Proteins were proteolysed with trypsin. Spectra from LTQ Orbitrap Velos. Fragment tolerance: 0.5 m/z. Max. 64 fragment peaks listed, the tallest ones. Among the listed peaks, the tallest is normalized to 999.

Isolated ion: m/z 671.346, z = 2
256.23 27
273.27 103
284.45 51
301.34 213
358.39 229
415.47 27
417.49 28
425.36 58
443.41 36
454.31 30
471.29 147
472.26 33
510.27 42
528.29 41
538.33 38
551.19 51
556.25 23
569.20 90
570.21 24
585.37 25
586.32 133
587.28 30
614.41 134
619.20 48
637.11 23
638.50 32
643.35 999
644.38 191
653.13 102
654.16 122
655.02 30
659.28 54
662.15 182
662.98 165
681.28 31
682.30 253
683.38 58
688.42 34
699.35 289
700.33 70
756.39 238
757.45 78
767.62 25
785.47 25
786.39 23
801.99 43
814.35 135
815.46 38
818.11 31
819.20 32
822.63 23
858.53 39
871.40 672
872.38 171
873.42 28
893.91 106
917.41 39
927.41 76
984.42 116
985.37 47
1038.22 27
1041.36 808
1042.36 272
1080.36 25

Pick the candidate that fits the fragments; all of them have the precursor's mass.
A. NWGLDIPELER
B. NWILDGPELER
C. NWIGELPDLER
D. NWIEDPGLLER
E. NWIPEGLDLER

Select A (NWGLDIPELER). The number of matched b and y ions is 13 for A, 9 for B, 7 for C, 6 for D and 5 for E.

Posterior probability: 99%
Fragment ions: a2 273.27; b2 301.34; b3 358.39; b4-17 454.31; b4 471.29; b4 13C 472.26; y4-18 528.29; b5-17 569.20; b5-17 13C 570.21; b5 586.32; b5 13C 587.28; y10^2+ 614.41; y5 643.35; y5 13C 644.38; parent-18^2+ 662.15; b6-18 681.28; b6-17 682.30; b6-17 13C 683.38; b6 699.35; b6 13C 700.33; y6 756.39; y6 13C 757.45; y7 871.40; y7 13C 872.38; y8 984.42; y8 13C 985.37; y9 1041.36; y9 13C 1042.36